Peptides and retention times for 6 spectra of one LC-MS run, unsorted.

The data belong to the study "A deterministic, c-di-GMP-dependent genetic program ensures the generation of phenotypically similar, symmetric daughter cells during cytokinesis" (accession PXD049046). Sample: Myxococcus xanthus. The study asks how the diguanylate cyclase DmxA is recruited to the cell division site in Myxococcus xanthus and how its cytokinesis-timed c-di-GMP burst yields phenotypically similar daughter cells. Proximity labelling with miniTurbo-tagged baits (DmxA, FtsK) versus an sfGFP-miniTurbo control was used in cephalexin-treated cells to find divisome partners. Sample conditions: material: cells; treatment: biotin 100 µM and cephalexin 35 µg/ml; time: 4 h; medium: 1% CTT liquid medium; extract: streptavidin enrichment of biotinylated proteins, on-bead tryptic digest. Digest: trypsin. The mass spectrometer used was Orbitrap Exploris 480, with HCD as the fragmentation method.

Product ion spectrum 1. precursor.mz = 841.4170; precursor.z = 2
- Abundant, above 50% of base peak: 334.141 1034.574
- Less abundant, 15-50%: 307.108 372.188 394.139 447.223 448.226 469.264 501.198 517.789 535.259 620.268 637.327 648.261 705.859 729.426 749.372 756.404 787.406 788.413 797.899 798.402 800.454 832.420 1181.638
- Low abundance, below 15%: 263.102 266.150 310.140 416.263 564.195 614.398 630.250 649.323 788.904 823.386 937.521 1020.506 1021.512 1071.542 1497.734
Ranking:
1. SPSGGDFPHADVVAVAR [secure]
Peak assignments: internal DF 263.102, y4 416.263, y9++ 469.264, b6 501.198, y10++ 517.789, y6 614.398, a7 620.268, b7-H2O 630.250, b7 648.261, y14++ 705.859, y7 729.426, y15++ 749.372, y16-H2O++ 788.904, y16++ 797.899, y16++ iso1 798.402, y8 800.454, prec-H2O++ 832.420, y9 937.521, y10 1034.574, y11 1181.638, y15 1497.734
Elution time: 19.4 minutes

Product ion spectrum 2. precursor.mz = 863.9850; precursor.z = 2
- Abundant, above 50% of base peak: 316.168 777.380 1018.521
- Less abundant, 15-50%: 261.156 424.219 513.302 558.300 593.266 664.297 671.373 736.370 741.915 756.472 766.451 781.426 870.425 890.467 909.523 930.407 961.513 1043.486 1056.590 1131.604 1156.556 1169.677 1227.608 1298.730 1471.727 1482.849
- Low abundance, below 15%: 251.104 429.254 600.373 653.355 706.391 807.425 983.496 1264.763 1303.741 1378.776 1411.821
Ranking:
1. IMALELFKPFIYNK [secure]
Peak assignments: y2 261.156, b3 316.168, y3 424.219, b4 429.254, b9-H2O++ 513.302, b5 558.300, b6 671.373, y11++ 706.391, y12++ 741.915, y6 781.426, y7 909.523, y8 1056.590, y9 1169.677, y10 1298.730, b11 1303.741, y11 1411.821, y12 1482.849
Looks chimeric with: AITQVGTISANGDETIGAIIADAMEK [z=3] - y6 664.297, y7 777.380, y8 890.467, y10 1018.521, y11 1131.604
Elution time: 39.8 minutes

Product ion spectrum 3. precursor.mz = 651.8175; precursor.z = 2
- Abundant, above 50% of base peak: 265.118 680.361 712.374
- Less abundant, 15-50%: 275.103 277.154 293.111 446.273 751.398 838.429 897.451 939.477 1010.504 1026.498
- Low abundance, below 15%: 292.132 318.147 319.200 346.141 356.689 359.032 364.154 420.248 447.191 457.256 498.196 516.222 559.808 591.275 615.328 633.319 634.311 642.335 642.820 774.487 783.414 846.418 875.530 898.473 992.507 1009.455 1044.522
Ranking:
1. EYATSAPYTTAK [probable]
Peak assignments: a2 265.118, b2-H2O 275.103, b2 293.111, y3 319.200, b3-H2O 346.141, b3 364.154, y4 420.248, b4-H2O 447.191, prec-H2O++ 642.820, y6 680.361, y7 751.398, y8 838.429, y9 939.477, y10-H2O 992.507, y10 1010.504
Looks chimeric with: YLENAPSAPANR [z=2] - b2 277.154, b5 591.275, y7 712.374, y8 783.414, y9 897.451, y10 1026.498
Elution time: 12.2 minutes

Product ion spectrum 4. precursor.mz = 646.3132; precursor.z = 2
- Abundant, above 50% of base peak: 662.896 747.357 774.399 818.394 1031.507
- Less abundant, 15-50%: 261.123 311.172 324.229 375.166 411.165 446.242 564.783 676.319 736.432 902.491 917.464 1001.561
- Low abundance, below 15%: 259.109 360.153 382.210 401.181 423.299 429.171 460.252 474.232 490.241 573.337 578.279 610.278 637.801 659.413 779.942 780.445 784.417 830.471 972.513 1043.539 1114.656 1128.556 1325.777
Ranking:
1. YPNVAAWWER [secure]
Peak assignments: b2 261.123, internal PNV 311.172, b3 375.166, internal PNVA 382.210, a4 446.242, b4 474.232, y3 490.241, y9++ 564.783, prec-NH3++ 637.801, y4 676.319, y5 747.357, y6 818.394, y7 917.464, y8 1031.507, y9 1128.556
Looks chimeric with: EFTSFPLIVKPVAEGSSK [z=3] - y6 578.279, y8 774.399, y9 902.491, y10 1001.561
Elution time: 29.1 minutes

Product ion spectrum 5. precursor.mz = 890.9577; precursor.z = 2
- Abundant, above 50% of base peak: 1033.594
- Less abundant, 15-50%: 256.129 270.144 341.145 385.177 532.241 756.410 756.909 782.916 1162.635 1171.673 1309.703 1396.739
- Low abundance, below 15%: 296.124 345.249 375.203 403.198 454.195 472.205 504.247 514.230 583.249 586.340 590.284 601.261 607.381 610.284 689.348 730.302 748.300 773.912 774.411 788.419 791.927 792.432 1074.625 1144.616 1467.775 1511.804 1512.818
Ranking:
1. DTPASFEPTLDYVVVK [secure]
Peak assignments: internal PAS 256.129, b3-H2O 296.124, y3 345.249, internal PASF 403.198, b5-H2O 454.195, b5 472.205, internal PASFE 532.241, internal PTLDY 590.284, b6-H2O 601.261, y5 607.381, internal PTLDYV 689.348, b7-H2O 730.302, y14-H2O++ 773.912, y14-H2O++ iso1 774.411, y14++ 782.916, y9 1033.594, y10-H2O 1144.616, y10 1162.635, y11 1309.703, y12 1396.739, y13 1467.775
Looks chimeric with: TPAPDQPPFVEVGSIVK [z=2] - b3 270.144, b6 610.284, y10 1074.625, y11 1171.673, y14 1511.804
Elution time: 29.4 minutes

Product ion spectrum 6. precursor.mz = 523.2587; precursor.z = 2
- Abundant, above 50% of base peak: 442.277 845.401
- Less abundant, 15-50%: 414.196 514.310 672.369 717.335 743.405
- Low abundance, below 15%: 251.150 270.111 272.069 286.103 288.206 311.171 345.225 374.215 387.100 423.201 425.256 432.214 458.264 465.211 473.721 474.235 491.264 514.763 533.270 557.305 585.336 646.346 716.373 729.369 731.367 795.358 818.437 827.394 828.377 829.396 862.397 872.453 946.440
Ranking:
1. VTQC[Carbamidomethyl]DPGIR [secure]
Peak assignments: internal DPG 270.111, y2 288.206, b3-H2O 311.171, y3 345.225, y7-H2O++ 414.196, y7++ 423.201, y4-NH3 425.256, y4 442.277, y8-NH3++ 465.211, y8++ 473.721, y5 557.305, y6 717.335, y7 845.401, y8 946.440
Elution time: 9.9 minutes